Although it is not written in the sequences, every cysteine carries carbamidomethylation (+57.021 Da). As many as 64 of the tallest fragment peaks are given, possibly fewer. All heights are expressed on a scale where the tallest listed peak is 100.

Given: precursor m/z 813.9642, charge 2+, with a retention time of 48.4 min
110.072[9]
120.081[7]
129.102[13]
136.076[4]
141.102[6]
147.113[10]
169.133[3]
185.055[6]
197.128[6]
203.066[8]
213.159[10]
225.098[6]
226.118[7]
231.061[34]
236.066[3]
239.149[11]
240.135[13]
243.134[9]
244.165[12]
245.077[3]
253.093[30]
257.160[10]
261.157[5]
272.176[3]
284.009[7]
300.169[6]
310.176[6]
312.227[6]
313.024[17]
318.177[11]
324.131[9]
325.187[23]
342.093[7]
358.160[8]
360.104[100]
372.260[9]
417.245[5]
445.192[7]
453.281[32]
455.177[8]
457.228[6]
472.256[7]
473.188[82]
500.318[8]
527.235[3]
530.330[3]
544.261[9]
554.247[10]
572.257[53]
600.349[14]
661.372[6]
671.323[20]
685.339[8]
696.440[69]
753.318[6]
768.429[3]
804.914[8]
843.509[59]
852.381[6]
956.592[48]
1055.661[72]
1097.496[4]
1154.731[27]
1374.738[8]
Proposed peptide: DDQ[Deamidated]LVVLFPVQKPK (0.99)
Formula: C76H123N17O22 | Monoisotopic mass: 1625.9029 Da | Precursor mass error: +6.7 ppm | Protein match: Proline-rich acidic protein 1 (PRAP1, Q96NZ9) | Organism: Homo sapiens | Neutral mass: 1625.914 Da
Matched peaks: y1 (147.113), y2 (244.165), y3 (372.260), y4 (500.318), y6 (696.440), y7 (843.509), y8 (956.592), y9 (1055.661), y10 (1154.731), b2 (231.061), b3 (360.104), b4 (473.188), b5 (572.257), b6 (671.323), y1-H2O (129.102), b3-H2O (342.093), b4-H2O (455.177), b5-H2O (554.247), a2 (203.066), a4 (445.192), a5 (544.261), internal PV-CO (169.133), internal PV (197.128), internal LV (213.159), internal Q[Deamidated]L (243.134), internal DQ[Deamidated] (245.077), internal QK (257.160), internal LVV (312.227), internal PVQ (325.187), internal DQ[Deamidated]L (358.160), internal PVQK (453.281), internal DQ[Deamidated]LV (457.228), internal FPVQ (472.256), F immonium (120.081)

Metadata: This one is from Homo sapiens. Proteolytic enzyme: trypsin. Spectra were acquired by HCD fragmentation.